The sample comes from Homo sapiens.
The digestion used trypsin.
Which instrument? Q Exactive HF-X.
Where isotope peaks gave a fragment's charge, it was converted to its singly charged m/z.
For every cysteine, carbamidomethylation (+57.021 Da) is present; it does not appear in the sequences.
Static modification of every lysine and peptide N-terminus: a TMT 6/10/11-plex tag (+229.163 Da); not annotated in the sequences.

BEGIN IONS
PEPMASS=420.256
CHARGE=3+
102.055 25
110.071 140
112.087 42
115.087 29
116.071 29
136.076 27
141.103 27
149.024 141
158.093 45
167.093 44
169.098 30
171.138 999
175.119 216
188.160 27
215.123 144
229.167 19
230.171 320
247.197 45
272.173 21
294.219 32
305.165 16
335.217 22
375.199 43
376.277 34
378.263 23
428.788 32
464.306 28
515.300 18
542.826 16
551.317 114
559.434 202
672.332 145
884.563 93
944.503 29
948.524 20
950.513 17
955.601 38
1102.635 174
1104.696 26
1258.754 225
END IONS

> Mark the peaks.
y1 (175.12), y3 (375.20), y6 (672.33), b1++ (294.22), b3++ (378.26), b4 (884.56), b5 (955.60), b6++ (542.83), y1-NH3 (158.09), a1 (559.43), precursor (1258.75), imm E (102.06), imm R-NH3 (112.09), intact tag (230.17)

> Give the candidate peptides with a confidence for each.
KPAEAER
Reliability: 98%